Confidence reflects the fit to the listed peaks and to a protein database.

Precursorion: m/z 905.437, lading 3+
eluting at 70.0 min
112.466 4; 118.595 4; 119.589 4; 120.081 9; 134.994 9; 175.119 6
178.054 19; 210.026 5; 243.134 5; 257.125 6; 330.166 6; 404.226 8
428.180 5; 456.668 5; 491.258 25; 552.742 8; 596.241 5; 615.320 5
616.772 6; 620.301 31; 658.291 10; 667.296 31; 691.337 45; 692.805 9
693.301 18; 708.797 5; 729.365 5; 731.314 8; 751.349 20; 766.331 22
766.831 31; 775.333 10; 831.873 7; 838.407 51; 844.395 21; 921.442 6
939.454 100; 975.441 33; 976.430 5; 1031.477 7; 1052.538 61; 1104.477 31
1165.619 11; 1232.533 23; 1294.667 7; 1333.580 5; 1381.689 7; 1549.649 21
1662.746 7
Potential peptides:
1. RAEMNELMEQTSEIITFAESGTAR [0.99]
Molecular formula: C112H184N32O42S2 | Calculated monoisotopic mass: 2713.2687 Da | Bonds covered: 16 of 23 | Protein: Inhibin beta A chain (INHBA, P08476) | Protein positions: 110-133 | Precursor neutral mass: 2713.289 Da | Order taken from the database: R1-E6, G21-A23
Interpreted peaks:
175.119  y1 +R
404.226  y4 +GTA
491.258  y5 +S
620.301  y6 +E
691.337  y7 +A
838.407  y8 +F
939.454  y9 +T
1052.538  y10 +I
1165.619  y11 +I
1294.667  y12 +E
1381.689  y13 +S
731.314  b6
844.395  b7 +L
975.441  b8 +M
1104.477  b9 +E
552.742  b9^2
1232.533  b10 +Q
616.772  b10^2
1333.580  b11 +T
667.296  b11^2
1549.649  b13 +SE
775.333  b13^2
1662.746  b14 +I
831.873  b14^2
921.442  y9-18
658.291  b11-18^2
766.331  b13-18^2
766.831  b13-17^2
243.134  EL internal
330.166  SEI internal
120.081  imm. F

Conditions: Derived from Homo sapiens. The protein sample was treated with trypsin for digestion. Fragmentation: HCD.